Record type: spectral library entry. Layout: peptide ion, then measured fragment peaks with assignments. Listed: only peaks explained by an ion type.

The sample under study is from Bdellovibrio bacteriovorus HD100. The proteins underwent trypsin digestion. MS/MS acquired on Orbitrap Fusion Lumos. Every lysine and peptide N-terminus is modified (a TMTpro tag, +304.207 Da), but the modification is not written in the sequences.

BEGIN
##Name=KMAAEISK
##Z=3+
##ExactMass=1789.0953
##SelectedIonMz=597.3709
  (305.214, 34) "tag ion"
  (369.262, 35) "b1++"
  (434.784, 31) "b2++"
  (451.320, 51) "y1+"
  (470.300, 39) "b3++"
  (505.819, 40) "b4++"
  (538.353, 89) "y2+"
  (570.341, 100) "b5++"
  (626.884, 41) "b6++"
  (651.436, 44) "y3+"
  (670.402, 23) "b7++"
  (737.522, 11) "b1+"
  (780.476, 29) "y4+"
  (851.522, 23) "y5+"
  (922.553, 34) "y6+"
  (1010.641, 10) "b4+"
  (1053.593, 27) "y7+"
  (1139.672, 30) "b5+"
  (1252.769, 10) "b6+"
END
How sure: almost certain, 99%

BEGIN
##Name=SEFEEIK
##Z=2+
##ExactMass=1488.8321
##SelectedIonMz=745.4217
  (305.214, 31) "tag ion"
  (392.246, 20) "b1+"
  (451.319, 100) "y1+"
  (493.293, 9) "a2+"
  (521.290, 31) "b2+"
  (564.402, 31) "y2+"
  (640.362, 8) "a3+"
  (668.355, 21) "b3+"
  (675.435, 6) "y3-H2O+"
  (693.442, 34) "y3+"
  (736.417, 34) "precursor-H2O++"
  (769.404, 8) "a4+"
  (797.397, 42) "b4+"
  (822.487, 15) "y4+"
  (898.447, 13) "a5+"
  (926.441, 96) "b5+"
  (969.558, 22) "y5+"
  (1011.535, 8) "a6+"
  (1039.525, 56) "b6+"
  (1098.605, 14) "y6+"
END
How sure: almost certain, 99%